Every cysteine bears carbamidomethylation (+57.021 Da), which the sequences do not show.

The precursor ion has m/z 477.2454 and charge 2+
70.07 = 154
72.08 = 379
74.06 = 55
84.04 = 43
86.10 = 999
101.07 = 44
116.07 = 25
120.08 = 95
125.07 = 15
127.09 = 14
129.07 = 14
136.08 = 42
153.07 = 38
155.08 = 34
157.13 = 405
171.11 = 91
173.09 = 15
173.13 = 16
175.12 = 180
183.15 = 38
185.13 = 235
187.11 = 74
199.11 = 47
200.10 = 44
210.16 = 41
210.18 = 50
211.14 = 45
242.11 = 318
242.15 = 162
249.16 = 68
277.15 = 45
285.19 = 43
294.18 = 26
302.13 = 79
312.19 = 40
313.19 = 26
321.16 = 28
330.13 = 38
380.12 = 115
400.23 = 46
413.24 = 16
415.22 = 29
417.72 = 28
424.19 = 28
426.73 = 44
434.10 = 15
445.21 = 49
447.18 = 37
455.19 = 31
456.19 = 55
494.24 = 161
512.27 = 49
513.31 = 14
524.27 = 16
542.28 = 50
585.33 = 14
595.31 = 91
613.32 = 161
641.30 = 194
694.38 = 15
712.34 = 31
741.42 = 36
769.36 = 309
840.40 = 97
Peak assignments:
* 86.10 = L/I immonium
* 101.07 = internal AG-CO
* 120.08 = F immonium
* 129.07 = internal AG
* 157.13 = a(2)
* 175.12 = y(1)
* 185.13 = b(2)
* 200.10 = internal AGA
* 242.15 = b(3)
* 285.19 = a(4)
* 313.19 = b(4)
* 321.16 = y(5)²⁺
* 494.24 = y(4)
* 641.30 = y(5)
* 712.34 = y(6)
* 769.36 = y(7)
* 840.40 = y(8)
Suggested sequence: LAGAFGFDR - 99%
PTMs: none; Precursor mass error: -0.4 ppm; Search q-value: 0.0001; Protein: Slr1762 protein (slr1762, P73039); Observed mass: 952.476 Da

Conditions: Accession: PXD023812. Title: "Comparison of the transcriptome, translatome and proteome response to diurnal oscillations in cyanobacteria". Sample origin: Synechocystis sp. PCC 6803 substr. GT-I. Proteins were digested with trypsin. For these measurements the instrument was Q Exactive HF and fragmentation was done by HCD.